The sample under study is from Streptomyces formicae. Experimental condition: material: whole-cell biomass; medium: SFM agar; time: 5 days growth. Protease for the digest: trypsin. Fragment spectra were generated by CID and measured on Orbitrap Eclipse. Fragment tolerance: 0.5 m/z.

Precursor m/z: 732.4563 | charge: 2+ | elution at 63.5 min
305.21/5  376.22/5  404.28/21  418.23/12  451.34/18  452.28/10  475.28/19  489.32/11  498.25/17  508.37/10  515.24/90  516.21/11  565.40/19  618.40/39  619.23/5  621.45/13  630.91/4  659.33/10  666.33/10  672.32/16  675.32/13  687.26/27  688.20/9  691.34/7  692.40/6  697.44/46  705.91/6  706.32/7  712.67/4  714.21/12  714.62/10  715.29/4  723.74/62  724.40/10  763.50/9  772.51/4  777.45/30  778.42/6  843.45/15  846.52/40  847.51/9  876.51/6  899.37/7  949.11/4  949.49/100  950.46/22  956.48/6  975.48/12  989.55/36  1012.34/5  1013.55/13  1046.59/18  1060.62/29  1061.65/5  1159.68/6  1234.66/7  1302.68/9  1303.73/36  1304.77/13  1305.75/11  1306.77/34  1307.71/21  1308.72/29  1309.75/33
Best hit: [TMTpro]-LAEPQGLK[TMTpro]
Confidence in the match: 0.98
Molecular formula: C54[13C]14H116N12[15N]4O18 | Intensity explained: 27% | Bonds covered: 5 of 7
Ions assigned: y1 at 451.34; y3 at 621.45; y5 at 846.52; y6 at 975.48; y7 at 1046.59; b1 at 418.23; b2 at 489.32; b3 at 618.40; b5 at 843.45; b7 at 1013.55; b4-H2O at 697.44; parent-H2O(2+) at 723.74; b3 13C at 619.23; y5 13C at 847.51